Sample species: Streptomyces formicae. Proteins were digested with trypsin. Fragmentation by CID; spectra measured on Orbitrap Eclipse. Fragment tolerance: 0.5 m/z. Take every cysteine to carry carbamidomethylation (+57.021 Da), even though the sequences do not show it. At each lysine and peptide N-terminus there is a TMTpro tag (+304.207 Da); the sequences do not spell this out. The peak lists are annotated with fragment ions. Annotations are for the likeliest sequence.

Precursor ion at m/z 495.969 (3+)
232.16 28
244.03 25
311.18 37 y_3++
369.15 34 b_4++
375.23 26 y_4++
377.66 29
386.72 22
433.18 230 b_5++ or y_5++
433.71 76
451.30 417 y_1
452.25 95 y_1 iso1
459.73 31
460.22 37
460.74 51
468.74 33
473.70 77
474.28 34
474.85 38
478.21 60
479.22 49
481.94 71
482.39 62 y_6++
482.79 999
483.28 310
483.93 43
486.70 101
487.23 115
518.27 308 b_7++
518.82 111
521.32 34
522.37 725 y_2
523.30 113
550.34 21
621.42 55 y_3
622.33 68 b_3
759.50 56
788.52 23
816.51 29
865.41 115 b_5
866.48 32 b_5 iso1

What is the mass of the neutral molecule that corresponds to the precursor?
1484.885 Da. Working: subtract the proton mass 1.00728 from the m/z, then multiply by 3.

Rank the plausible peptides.
1. AFVDQVAK [very strong]

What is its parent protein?
Glucanase (KY5_2990c, A0A291Q8X3), residues 148 to 155.

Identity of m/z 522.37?
That's y_2 at m/z 522.37, in other words the last 2 residues (AK), charge 1+.